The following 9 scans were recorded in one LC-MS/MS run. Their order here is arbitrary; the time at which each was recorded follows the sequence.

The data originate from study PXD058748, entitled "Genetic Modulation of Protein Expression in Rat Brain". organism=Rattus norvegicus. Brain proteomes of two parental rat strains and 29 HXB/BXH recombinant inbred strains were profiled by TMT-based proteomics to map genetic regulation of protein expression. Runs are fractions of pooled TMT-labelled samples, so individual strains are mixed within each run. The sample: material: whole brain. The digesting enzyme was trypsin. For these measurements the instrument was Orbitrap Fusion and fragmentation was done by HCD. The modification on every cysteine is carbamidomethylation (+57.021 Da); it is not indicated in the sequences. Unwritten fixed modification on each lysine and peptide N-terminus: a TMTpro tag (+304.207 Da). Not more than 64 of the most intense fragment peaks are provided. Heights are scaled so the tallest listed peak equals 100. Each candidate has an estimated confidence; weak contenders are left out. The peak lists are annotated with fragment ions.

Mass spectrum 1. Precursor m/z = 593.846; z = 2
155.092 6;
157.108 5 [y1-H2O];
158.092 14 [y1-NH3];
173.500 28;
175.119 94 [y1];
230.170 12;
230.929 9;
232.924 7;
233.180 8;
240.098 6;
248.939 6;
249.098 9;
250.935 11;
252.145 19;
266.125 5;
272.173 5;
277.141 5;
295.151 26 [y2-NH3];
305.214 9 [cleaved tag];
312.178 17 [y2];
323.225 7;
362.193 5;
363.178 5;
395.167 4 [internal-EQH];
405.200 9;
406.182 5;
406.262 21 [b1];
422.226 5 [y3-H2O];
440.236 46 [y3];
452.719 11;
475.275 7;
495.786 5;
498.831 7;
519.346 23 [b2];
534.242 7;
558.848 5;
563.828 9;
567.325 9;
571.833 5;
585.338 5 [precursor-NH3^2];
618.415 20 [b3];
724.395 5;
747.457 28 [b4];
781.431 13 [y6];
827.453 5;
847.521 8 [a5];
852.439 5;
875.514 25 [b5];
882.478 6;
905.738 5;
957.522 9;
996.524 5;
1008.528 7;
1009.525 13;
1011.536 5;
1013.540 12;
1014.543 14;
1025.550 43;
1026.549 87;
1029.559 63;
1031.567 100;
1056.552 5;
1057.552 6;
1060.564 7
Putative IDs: {"TLVEQHR": "99%"}
tR = 15.9 min

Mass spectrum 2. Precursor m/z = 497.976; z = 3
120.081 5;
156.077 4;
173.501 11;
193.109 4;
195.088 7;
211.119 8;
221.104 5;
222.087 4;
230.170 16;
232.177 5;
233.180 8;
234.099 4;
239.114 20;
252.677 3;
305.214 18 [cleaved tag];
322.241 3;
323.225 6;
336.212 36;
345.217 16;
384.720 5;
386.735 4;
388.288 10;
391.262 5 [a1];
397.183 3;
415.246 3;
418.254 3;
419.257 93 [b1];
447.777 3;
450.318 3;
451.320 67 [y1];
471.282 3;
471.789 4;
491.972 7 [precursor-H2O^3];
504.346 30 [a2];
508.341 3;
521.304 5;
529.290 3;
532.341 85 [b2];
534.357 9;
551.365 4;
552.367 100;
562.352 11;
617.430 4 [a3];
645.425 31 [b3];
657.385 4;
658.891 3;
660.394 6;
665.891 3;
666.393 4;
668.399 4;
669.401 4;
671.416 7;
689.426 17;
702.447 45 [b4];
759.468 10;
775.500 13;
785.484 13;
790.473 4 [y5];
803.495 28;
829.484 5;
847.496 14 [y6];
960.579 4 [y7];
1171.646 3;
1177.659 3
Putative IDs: {"NILGAPGNK": "98%"}
tR = 34.3 min

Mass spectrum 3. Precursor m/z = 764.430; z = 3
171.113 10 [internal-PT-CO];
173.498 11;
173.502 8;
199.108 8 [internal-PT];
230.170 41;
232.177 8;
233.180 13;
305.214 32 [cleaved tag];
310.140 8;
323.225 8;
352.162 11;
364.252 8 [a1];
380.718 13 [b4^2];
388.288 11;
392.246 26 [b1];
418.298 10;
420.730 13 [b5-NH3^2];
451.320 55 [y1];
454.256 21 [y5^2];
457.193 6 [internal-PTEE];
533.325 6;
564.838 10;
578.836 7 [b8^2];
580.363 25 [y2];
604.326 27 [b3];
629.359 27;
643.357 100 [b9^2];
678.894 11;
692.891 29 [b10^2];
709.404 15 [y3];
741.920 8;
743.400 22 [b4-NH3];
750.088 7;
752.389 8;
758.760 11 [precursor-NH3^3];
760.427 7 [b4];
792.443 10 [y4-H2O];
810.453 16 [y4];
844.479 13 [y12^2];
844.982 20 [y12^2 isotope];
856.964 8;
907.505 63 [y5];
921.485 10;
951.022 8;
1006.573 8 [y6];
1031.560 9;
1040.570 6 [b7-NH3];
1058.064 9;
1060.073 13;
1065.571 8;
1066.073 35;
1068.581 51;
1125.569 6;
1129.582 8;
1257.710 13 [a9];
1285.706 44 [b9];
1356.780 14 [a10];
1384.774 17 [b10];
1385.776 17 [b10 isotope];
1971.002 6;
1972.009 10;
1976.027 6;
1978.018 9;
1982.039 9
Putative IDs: {"SPDRPLSVEVPTEEK": "99%"}
tR = 51.9 min

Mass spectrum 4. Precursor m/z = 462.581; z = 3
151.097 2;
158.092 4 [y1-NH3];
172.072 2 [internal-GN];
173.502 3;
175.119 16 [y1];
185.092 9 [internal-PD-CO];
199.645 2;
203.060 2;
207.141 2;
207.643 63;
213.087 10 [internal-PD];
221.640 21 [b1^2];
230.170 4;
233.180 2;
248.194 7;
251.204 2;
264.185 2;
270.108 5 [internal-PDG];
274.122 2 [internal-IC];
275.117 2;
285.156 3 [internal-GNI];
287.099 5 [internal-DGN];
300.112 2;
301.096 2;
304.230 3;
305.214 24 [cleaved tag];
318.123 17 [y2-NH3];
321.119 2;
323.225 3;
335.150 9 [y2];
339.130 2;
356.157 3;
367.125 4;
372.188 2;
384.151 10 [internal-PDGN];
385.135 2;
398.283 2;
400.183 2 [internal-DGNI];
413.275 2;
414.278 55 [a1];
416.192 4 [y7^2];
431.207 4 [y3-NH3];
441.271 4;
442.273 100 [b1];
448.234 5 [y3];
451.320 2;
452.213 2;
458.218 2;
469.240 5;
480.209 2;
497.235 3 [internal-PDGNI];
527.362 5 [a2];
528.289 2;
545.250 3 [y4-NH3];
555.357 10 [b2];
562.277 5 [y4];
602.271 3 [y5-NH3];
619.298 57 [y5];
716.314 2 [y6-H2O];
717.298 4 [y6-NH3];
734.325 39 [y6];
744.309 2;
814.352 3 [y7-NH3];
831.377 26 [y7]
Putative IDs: {"HLPDGNICR": "99%"}
tR = 24.3 min

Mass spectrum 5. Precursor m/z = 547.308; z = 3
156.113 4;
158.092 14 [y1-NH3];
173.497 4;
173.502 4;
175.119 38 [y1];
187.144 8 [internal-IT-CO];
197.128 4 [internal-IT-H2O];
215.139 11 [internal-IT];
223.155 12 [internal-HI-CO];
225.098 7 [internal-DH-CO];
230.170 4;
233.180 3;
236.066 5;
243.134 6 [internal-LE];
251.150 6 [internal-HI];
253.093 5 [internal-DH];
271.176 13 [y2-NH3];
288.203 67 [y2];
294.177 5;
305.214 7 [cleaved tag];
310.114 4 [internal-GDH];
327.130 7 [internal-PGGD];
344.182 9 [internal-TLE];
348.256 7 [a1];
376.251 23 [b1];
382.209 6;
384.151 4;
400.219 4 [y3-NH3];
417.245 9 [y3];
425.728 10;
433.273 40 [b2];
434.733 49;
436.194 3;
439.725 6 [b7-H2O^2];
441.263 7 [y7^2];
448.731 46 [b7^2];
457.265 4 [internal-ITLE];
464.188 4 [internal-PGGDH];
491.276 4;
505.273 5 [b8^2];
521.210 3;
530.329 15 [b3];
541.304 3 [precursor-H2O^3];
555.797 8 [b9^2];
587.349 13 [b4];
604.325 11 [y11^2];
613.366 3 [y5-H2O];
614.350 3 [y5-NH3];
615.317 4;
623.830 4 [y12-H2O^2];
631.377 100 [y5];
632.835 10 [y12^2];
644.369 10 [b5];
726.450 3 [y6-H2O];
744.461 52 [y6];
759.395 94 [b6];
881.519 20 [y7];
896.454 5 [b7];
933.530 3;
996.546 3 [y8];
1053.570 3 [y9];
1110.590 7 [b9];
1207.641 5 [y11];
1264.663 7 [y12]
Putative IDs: {"AGPGGDHITLELR": "99%"}
tR = 47.7 min

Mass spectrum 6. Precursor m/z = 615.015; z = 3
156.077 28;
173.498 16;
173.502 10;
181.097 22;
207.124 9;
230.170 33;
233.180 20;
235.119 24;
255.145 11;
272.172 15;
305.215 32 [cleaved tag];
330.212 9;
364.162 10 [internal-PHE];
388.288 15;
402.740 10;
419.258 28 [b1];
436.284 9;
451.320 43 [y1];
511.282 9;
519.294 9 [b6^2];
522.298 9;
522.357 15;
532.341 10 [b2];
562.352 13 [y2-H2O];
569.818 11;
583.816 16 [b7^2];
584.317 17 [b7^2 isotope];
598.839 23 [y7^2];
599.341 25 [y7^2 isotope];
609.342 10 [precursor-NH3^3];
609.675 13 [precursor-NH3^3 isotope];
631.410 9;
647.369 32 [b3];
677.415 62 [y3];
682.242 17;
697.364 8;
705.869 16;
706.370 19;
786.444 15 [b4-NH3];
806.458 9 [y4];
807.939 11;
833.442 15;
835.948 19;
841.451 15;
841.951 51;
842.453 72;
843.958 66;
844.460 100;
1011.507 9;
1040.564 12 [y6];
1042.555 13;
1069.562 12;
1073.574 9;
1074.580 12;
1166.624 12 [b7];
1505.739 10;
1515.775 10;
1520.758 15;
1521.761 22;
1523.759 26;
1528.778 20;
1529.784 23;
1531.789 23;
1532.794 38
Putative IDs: {"NLDRPHEPEK": "99%"}
tR = 21.9 min

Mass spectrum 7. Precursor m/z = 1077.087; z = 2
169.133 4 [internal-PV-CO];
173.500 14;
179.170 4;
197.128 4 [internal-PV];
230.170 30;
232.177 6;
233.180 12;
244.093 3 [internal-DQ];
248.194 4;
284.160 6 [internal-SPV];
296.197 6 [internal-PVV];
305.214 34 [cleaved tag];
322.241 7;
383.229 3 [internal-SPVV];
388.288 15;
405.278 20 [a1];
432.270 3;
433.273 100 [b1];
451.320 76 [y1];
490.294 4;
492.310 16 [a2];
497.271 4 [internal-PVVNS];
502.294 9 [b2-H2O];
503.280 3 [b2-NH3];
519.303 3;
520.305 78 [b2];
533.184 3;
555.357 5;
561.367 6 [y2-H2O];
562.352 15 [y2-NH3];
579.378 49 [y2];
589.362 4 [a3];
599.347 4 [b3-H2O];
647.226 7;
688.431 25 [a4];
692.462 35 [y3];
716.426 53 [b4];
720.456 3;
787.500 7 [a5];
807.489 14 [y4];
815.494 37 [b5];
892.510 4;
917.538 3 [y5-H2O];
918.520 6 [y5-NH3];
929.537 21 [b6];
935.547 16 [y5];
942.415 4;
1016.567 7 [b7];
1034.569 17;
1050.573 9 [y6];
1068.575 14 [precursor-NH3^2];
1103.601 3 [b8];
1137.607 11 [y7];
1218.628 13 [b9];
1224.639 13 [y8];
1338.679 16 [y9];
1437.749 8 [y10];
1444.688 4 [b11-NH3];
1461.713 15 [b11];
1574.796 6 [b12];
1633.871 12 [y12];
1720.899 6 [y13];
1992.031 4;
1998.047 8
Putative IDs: {"QSPVVNSSDQDIQK": "99%"}
tR = 36.0 min

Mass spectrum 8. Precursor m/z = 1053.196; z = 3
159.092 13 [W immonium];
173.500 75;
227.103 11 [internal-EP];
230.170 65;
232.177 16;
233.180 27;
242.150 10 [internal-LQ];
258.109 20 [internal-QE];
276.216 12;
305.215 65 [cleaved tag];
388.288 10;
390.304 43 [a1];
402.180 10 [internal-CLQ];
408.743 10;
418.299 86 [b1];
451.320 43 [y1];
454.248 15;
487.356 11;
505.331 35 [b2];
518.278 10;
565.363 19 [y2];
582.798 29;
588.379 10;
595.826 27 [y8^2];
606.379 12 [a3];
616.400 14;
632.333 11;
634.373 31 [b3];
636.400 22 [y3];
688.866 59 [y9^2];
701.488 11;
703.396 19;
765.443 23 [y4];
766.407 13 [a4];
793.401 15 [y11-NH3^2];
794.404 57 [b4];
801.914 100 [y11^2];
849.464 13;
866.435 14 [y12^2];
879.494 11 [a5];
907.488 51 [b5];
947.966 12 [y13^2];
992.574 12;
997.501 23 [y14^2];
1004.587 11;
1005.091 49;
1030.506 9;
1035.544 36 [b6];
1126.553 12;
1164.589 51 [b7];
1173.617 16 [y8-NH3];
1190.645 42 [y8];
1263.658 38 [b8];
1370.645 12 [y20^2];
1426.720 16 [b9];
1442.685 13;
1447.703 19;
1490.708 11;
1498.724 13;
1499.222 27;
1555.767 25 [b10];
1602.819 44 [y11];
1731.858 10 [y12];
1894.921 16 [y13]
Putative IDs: {"LSECLQEVYEPEWPGRDEANK": "99%"}
tR = 85.4 min

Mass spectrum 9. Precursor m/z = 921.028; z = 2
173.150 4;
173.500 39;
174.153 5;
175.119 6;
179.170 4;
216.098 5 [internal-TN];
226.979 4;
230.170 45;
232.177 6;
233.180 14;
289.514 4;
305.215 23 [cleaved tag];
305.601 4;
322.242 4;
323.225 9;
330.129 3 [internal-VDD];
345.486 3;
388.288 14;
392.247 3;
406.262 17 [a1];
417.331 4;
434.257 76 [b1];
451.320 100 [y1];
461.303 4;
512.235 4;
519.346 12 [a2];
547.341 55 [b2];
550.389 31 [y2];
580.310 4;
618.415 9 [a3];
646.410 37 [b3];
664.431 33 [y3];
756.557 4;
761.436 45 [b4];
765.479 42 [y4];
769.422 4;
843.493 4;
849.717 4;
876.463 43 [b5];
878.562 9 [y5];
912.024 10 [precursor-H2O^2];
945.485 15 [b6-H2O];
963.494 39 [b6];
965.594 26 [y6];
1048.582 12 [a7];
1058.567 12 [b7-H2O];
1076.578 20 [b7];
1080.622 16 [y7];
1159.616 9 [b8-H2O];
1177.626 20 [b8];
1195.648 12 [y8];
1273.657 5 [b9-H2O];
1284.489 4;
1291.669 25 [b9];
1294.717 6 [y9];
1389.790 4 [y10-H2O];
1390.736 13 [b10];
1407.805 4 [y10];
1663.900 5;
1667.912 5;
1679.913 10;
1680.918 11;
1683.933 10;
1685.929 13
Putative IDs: {"ELVDDSITNVK": "99%"}
tR = 64.7 min